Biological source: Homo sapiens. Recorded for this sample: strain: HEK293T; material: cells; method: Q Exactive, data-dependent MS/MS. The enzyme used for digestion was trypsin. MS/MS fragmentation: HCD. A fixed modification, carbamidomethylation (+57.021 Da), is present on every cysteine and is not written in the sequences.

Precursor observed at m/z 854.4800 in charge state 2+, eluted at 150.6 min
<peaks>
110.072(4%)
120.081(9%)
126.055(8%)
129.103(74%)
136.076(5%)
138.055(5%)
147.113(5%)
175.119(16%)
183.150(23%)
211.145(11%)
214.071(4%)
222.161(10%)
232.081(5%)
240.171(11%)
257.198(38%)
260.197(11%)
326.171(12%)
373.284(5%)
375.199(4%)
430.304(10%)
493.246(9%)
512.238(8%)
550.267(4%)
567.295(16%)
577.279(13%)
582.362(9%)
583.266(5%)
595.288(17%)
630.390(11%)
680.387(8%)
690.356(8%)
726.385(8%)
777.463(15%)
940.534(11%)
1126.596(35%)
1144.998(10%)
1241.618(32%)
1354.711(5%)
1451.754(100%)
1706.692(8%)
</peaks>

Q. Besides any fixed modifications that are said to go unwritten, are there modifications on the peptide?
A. No modifications to list.

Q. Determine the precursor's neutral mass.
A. 1706.945 Da; that is (m/z − 1.00728) times 2.

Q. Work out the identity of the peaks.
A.
120.08 → Imm-F
136.08 → Imm-Y
175.12 → y1
183.15 → int(PL-CO)
211.15 → int(PL)
240.17 → b2-NH3
257.20 → b2
326.17 → int(PLD)
512.24 → int(PLDGE)
582.36 → b5
630.39 → y5
726.39 → y12²⁺
777.46 → y6
940.53 → y7
1126.60 → y9
1241.62 → y10
1354.71 → y11
1451.75 → y12

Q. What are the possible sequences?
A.
1. KKPLDGEYFTLQIR: confident, 99%

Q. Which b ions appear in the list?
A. b2 and b5.

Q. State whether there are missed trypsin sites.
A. 1 altogether: after K1.

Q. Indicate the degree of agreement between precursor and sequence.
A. Theory gives m/z 854.4751; the error is then +5.8 ppm.

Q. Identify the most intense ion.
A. It is y12 at m/z 1451.754: the last 12 residues (PLDGEYFTLQIR), charge 1+.